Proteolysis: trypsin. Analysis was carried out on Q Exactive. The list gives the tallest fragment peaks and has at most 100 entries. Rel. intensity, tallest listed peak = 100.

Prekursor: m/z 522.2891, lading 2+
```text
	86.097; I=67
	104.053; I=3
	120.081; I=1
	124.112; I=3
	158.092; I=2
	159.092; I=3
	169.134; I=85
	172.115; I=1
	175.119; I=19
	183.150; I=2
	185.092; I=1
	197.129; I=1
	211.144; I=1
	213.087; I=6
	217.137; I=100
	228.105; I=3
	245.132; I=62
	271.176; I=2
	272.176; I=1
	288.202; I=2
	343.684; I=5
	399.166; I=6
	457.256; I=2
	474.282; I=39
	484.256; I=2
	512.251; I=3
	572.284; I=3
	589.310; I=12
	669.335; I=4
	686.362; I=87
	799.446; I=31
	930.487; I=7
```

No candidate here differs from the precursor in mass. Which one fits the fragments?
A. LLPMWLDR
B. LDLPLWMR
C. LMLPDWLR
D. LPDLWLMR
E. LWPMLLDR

C, peptide LMLPDWLR.

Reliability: 99%
Peak assignments: a2 at 217.14, y5 at 686.36, imm. L/I at 86.10, b2 at 245.13, y3 at 474.28, y6 at 799.45, y1 at 175.12, y4 at 589.31, y7 at 930.49, PDW internal at 399.17, PD internal at 213.09, y5²⁺ at 343.68, y5-NH3 at 669.34, imm. W at 159.09, imm. M at 104.05, LPDW internal at 512.25, y4-NH3 at 572.28, y2 at 288.20, LP-CO internal at 183.15, y2-NH3 at 271.18, y3-NH3 at 457.26, y1-NH3 at 158.09, LP internal at 211.14, PD-CO internal at 185.09